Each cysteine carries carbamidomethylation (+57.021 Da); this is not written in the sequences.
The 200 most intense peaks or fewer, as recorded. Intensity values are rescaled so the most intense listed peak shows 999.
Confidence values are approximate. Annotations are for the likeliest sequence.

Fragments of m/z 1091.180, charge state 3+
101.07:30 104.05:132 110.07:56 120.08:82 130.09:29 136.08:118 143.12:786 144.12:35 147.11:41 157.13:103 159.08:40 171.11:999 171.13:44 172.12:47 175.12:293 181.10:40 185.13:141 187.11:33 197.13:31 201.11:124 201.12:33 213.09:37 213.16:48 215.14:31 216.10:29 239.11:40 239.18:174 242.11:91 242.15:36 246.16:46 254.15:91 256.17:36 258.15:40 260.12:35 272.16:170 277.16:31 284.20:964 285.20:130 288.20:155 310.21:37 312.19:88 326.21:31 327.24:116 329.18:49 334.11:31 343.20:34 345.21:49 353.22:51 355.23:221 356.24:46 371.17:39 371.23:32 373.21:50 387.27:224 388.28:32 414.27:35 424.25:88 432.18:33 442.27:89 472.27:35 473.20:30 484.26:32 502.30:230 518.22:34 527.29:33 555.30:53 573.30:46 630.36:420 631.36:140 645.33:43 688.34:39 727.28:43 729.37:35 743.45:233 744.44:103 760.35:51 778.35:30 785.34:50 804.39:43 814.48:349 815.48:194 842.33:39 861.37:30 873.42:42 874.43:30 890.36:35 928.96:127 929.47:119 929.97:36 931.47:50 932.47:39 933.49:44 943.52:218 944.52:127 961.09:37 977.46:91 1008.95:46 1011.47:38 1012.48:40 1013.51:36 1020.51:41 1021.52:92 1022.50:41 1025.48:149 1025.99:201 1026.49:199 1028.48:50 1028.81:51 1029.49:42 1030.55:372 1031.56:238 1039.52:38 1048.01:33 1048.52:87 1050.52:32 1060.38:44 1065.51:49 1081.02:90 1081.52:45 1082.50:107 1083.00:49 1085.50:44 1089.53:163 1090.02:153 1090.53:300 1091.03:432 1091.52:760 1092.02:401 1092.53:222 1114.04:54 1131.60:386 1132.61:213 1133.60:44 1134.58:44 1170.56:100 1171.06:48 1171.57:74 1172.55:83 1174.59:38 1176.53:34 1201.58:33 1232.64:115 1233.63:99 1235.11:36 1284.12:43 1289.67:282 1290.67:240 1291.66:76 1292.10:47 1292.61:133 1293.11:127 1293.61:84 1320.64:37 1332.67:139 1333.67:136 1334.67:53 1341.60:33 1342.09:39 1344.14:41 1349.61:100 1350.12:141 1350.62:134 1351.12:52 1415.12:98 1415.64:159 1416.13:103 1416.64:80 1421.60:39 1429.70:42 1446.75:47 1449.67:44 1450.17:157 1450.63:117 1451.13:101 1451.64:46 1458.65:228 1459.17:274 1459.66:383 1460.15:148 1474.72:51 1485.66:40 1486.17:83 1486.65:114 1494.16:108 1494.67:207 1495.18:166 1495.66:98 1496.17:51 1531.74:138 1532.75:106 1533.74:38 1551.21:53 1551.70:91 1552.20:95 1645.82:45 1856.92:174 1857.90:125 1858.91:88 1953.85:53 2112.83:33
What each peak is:
175.12: y1 +R
288.20: y2 +I
387.27: y3 +V
502.30: y4 +D
630.36: y5 +Q
743.45: y6 +I
814.48: y7 +A
943.52: y8 +E
472.27: y8^2
1030.55: y9 +S
1131.60: y10 +T
1232.64: y11 +T
1289.67: y12 +G
645.33: y12^2
1645.82: y16
1857.90: y18 +PD
1048.52: y20^2 +HT
1114.04: y21^2 +M
1292.61: y24^2 +NEN
1459.17: y27^2 +SMD
1551.21: y29^2 +LA
171.11: b2 +AV
284.20: b3 +L
355.23: b4 +A
442.27: b5 +S
573.30: b6 +M
688.34: b7 +D
729.37: y14-H2O^2
1039.52: y20-H2O^2
1341.60: y25-NH3^2
1450.63: y27-NH3^2
1485.66: y28-H2O^2
1486.17: y28-NH3^2
424.25: b5-H2O
555.30: b6-H2O
785.34: b8-NH3
143.12: a2
327.24: a4
414.27: a5
1085.50: precursor-NH3^3
157.13: internal-LA-CO
159.08: internal-AS
185.13: internal-LA
213.09: internal-PD
213.16: internal-VL
239.11: internal-HT
242.11: internal-GTT-H2O
242.15: internal-IQ
254.15: internal-LAS-H2O
260.12: internal-GTT
272.16: internal-LAS
334.11: internal-SMD
371.23: internal-VLAS
101.07: imm(Q)
104.05: imm(M)
110.07: imm(H)
144.12: a2 M+1
172.12: b2 M+1
285.20: b3 M+1
356.24: b4 M+1
388.28: y3 M+1
631.36: y5 M+1
815.48: y7 M+1
944.52: y8 M+1
1031.56: y9 M+1
1233.63: y11 M+1
1290.67: y12 M+1
1293.11: y24^2 M+1
1293.61: y24^2 M+2
1451.13: y27-NH3^2 M+1
1451.64: y27-NH3^2 M+2
1858.91: y18 M+1
Top candidate: AVLASMDNENMHTPDIGGQ(deam)GTTSEAIQDVIR (very low, 35%); or AVLASMDNENMHTPDIGGQGTTSEAIQDVIR picked at isotope +1 (very low, 30%); or AVLASMDN(deam)ENMHTPDIGGQGTTSEAIQDVIR (very low, 25%)
Source protein: Isocitrate dehydrogenase [NAD] subunit gamma, mitochondrial (IDH3G, P51553); Position in protein: 351-381; Taxon: Homo sapiens; Precursor neutral mass: 3270.518 Da

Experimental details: The sample material stems from Homo sapiens. Digestion: trypsin. These are HCD spectra.